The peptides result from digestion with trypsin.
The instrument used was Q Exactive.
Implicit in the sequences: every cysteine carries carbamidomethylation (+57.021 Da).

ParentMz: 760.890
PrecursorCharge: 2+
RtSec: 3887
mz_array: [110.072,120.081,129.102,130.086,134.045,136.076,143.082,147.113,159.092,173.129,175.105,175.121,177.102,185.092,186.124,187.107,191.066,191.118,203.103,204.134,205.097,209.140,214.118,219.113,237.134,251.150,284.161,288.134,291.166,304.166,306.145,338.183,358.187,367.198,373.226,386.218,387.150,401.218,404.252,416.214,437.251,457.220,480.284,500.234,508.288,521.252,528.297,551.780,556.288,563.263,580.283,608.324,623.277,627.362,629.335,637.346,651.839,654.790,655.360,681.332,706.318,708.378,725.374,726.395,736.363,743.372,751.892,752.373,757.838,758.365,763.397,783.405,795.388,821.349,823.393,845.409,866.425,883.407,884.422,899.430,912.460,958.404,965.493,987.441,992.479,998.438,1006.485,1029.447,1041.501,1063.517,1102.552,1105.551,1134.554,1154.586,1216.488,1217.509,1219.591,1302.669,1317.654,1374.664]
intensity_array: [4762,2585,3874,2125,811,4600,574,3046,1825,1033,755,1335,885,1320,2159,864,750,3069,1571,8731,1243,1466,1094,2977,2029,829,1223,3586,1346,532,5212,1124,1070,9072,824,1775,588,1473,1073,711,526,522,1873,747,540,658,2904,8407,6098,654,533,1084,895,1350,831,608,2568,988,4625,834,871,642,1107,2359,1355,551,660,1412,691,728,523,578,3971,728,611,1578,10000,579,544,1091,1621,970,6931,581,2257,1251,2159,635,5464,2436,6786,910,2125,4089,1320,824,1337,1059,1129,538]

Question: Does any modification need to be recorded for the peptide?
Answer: No, none.

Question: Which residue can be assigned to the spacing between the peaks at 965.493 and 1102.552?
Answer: Gap 137.059: histidine (H), residue mass 137.059.

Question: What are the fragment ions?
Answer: y1+ +K (147.113) | y2+ +G (204.134) | y3+ +Y (367.198) | y4+ +I (480.284) | y7+ +GEE (795.388) | y8+ +A (866.425) | y9+ +V (965.493) | y10+ +H (1102.552) | y10++ (551.780) | y11++ +I (608.324) | y12+ +S (1302.669) | y12++ (651.839) | y13++ +F (725.374) | b2+ +AF (219.113) | b3+ +S (306.145) | b5+ +IH (556.288) | b6+ +V (655.360) | b7+ +A (726.395) | b9+ +GE (912.460) | b10+ +E (1041.501) | b10++ (521.252) | b11+ +I (1154.586) | b12+ +Y (1317.654) | b13+ +G (1374.664) | y1-H2O+ (129.102) | y1-NH3+ (130.086) | y2-H2O+ (186.124) | y2-NH3+ (187.107) | b3-H2O+ (288.134) | b4-H2O+ (401.218) | b6-H2O+ (637.346) | b7-H2O+ (708.378) | a2+ (191.118) | a5+ (528.297) | a6+ (627.362) | precursor-H2O++ (751.892) | precursor-NH3++ (752.373) | internal HV-CO (209.140) | internal HV (237.134) | internal IH (251.150) | internal SIH (338.183) | internal AGEE (387.150) | internal SIHV (437.251) | imm H (110.072) | imm F (120.081) | imm Y (136.076)

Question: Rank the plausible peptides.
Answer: AFSIHVAGEEIYGK
Chance of being right: 99%
Likely co-fragmented peptide: TTVNVNEEMVLSGK, 2+, precursor 760.88. Ions: b2+ (203.103) | y3+ (291.166) | y4+ (404.252) | b4+ (416.214) | b7+ (758.365) | y7+ (763.397) | y9+ (1006.485) | y10+ (1105.551) | y11+ (1219.591)